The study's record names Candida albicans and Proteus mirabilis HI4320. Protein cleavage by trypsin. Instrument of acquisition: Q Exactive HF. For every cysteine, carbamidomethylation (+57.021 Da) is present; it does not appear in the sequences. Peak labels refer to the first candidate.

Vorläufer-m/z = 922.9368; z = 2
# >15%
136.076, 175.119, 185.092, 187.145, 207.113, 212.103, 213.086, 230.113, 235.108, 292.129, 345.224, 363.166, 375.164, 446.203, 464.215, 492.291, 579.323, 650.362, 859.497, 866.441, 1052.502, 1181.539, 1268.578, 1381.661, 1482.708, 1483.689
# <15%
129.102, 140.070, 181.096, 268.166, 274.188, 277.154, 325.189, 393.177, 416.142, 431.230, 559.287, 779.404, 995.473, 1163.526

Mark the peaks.
136.076 (immonium Y), 175.119 (y1), 207.113 (a2), 212.103 (internal QT-H2O), 230.113 (internal QT), 235.108 (b2), 274.188 (y2), 292.129 (internal YQ), 345.224 (y3), 363.166 (b3), 375.164 (internal YQT-H2O), 393.177 (internal YQT), 446.203 (b4-H2O), 464.215 (b4), 492.291 (y4), 559.287 (b5-H2O), 579.323 (y5), 650.362 (y6), 779.404 (y7), 866.441 (y8), 995.473 (y9), 1052.502 (y10), 1163.526 (y11-H2O), 1181.539 (y11), 1268.578 (y12), 1381.661 (y13), 1482.708 (y14)

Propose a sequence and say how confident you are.
* AYQTLSEGESEASFAVR [99%]

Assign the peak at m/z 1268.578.
What appears at m/z 1268.578 is y12, namely the last 12 residues (SEGESEASFAVR), charge 1+.

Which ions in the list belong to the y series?
y1, y2, y3, y4, y5, y6, y7, y8, y9, y10, y11, y12, y13 and y14.

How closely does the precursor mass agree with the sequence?
The expected m/z is 922.9367, making the error +0.1 ppm.

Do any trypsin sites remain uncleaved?
Zero.